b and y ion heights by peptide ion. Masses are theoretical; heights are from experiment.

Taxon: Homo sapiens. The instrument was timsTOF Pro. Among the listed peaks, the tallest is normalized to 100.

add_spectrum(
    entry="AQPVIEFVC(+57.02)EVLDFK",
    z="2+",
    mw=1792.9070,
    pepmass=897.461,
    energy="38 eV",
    ms2={294.181: (100, "y2+"), 396.224: (83, "b4+"), 409.208: (80, "y3+"), 509.308: (71, "b5+"), 621.361: (50, "y5+"), 750.403: (45, "y6+"), 785.419: (42, "b7+"), 884.488: (60, "b8+"), 910.434: (50, "y7+"), 1009.502: (53, "y8+"), 1156.571: (64, "y9+"), 1285.613: (30, "y10+"), 1398.697: (45, "y11+")}
)

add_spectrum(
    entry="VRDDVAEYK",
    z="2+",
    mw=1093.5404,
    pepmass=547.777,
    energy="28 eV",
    ms2={310.176: (22, "y2+"), 439.219: (36, "y3+"), 486.231: (31, "b4+"), 585.299: (42, "b5+"), 609.324: (22, "y5+"), 656.336: (58, "b6+"), 724.351: (35, "y6+"), 785.379: (100, "b7+"), 839.378: (21, "y7+"), 948.442: (21, "b8+")}
)

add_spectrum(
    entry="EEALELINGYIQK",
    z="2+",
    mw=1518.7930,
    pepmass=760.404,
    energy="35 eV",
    ms2={330.130: (74, "b3+"), 572.256: (71, "b5+"), 608.340: (53, "y5+"), 685.340: (79, "b6+"), 722.383: (100, "y6+"), 835.467: (86, "y7+"), 912.467: (26, "b8+"), 948.551: (61, "y8+"), 1077.594: (62, "y9+"), 1245.636: (58, "b11+"), 1261.715: (43, "y11+")}
)

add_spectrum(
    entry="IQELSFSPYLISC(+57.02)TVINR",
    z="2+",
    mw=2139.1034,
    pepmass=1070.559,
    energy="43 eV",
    ms2={242.150: (65, "b2+"), 371.193: (45, "b3+"), 484.277: (100, "b4+"), 718.377: (50, "b6+"), 762.393: (99, "y6+"), 805.409: (63, "b7+"), 849.425: (47, "y7+"), 962.509: (80, "y8+"), 1291.693: (41, "b11+"), 1335.709: (65, "y11+")}
)

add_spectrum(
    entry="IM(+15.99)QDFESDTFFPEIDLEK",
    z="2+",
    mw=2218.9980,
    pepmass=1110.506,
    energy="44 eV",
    ms2={276.155: (58, "y2+"), 504.212: (57, "b4+"), 617.350: (100, "y5+"), 651.281: (78, "b5+"), 746.393: (38, "y6+"), 843.446: (93, "y7+"), 867.355: (98, "b7+"), 990.514: (93, "y8+"), 1230.498: (57, "b10+"), 1238.630: (12, "y10+"), 1440.689: (38, "y12+")}
)

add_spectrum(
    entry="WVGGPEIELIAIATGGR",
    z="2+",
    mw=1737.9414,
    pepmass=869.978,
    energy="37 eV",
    ms2={232.140: (31, "y2+"), 286.155: (37, "b2+"), 289.162: (20, "y3+"), 343.176: (21, "b3+"), 390.210: (53, "y4+"), 400.198: (43, "b4+"), 461.247: (100, "y5+"), 497.251: (15, "b5+"), 574.331: (65, "y6+"), 626.293: (23, "b6+"), 645.368: (55, "y7+"), 739.377: (29, "b7+"), 758.452: (70, "y8+"), 868.420: (22, "b8+"), 871.536: (10, "y9+"), 981.504: (25, "b9+"), 1000.579: (33, "y10+"), 1094.588: (15, "b10+"), 1113.663: (30, "y11+"), 1165.625: (9, "b11+"), 1242.705: (15, "y12+"), 1278.709: (14, "b12+"), 1339.758: (47, "y13+"), 1349.746: (17, "b13+"), 1396.779: (11, "y14+"), 1453.801: (10, "y15+"), 1552.869: (16, "y16+")}
)

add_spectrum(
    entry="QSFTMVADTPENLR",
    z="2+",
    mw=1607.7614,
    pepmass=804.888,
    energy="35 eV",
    ms2={216.098: (19, "b2+"), 288.203: (16, "y2+"), 363.166: (30, "b3+"), 402.246: (30, "y3+"), 464.214: (26, "b4+"), 531.289: (11, "y4+"), 595.254: (29, "b5+"), 628.341: (44, "y5+"), 694.323: (26, "b6+"), 729.389: (3, "y6+"), 765.360: (25, "b7+"), 844.416: (79, "y7+"), 880.387: (11, "b8+"), 915.453: (100, "y8+"), 981.435: (11, "b9+"), 1014.521: (50, "y9+"), 1145.562: (12, "y10+"), 1207.530: (6, "b11+"), 1246.610: (6, "y11+"), 1393.678: (8, "y12+"), 1480.710: (6, "y13+")}
)

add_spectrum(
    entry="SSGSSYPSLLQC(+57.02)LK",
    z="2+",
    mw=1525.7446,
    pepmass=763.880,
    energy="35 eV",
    ms2={319.125: (64, "b4+"), 406.157: (6, "b5+"), 420.228: (100, "y3+"), 548.286: (40, "y4+"), 569.220: (84, "b6+"), 774.454: (45, "y6+"), 861.486: (39, "y7+"), 958.539: (56, "y8+"), 1121.602: (27, "y9+")}
)

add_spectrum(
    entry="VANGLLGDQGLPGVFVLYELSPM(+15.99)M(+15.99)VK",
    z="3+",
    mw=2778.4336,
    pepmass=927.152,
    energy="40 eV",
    ms2={342.177: (53, "b4+"), 393.217: (88, "y3+"), 455.261: (39, "b5+"), 540.252: (30, "y4+"), 568.345: (62, "b6+"), 637.305: (49, "y5+"), 724.337: (16, "y6+"), 740.394: (29, "b8+"), 837.421: (100, "y7+"), 925.474: (78, "b10+"), 966.463: (71, "y8+"), 1020.531: (66, "y18++"), 1038.558: (7, "b11+"), 1129.527: (19, "y9+"), 1242.611: (33, "y10+"), 1488.748: (6, "y12+"), 1537.837: (19, "b16+")}
)

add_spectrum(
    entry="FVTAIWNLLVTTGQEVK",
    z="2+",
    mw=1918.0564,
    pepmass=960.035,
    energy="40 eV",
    ms2={348.192: (41, "b3+"), 419.229: (100, "b4+"), 503.282: (52, "y4+"), 532.313: (85, "b5+"), 560.304: (56, "y5+"), 661.352: (38, "y6+"), 718.392: (57, "b6+"), 762.399: (74, "y7+"), 832.435: (59, "b7+"), 861.468: (57, "y8+"), 945.519: (38, "b8+"), 974.552: (55, "y9+"), 1087.636: (91, "y10+"), 1201.679: (54, "y11+"), 1387.758: (54, "y12+")}
)

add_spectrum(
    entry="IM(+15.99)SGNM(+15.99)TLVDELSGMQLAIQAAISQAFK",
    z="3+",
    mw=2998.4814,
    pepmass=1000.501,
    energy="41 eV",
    ms2={348.159: (100, "b3+"), 574.327: (89, "y11++"), 580.309: (15, "y5+"), 693.393: (17, "y6+"), 764.430: (36, "y7+"), 835.467: (28, "y8+"), 880.390: (36, "b8+"), 963.526: (31, "y9+"), 979.459: (21, "b9+"), 1076.610: (55, "y10+"), 1147.647: (35, "y11+"), 1611.706: (20, "b15+")}
)

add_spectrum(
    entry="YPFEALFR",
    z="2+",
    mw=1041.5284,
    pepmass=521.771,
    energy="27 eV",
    ms2={408.192: (100, "b3+"), 435.271: (51, "y3+"), 506.309: (48, "y4+"), 537.234: (69, "b4+"), 635.351: (87, "y5+"), 782.420: (34, "y6+"), 879.472: (67, "y7+")}
)

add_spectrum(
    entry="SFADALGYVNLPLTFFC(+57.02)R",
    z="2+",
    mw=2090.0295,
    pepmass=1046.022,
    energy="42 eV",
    ms2={335.150: (43, "y2+"), 482.218: (57, "y3+"), 492.209: (100, "b5+"), 605.293: (76, "b6+"), 629.286: (94, "y4+"), 662.314: (78, "b7+"), 730.334: (39, "y5+"), 825.378: (55, "b8+"), 924.446: (51, "b9+"), 940.471: (76, "y7+"), 1053.555: (26, "y8+"), 1151.573: (61, "b11+"), 1167.598: (26, "y9+"), 1266.666: (47, "y10+"), 1361.710: (31, "b13+"), 1429.730: (17, "y11+"), 1462.758: (25, "b14+")}
)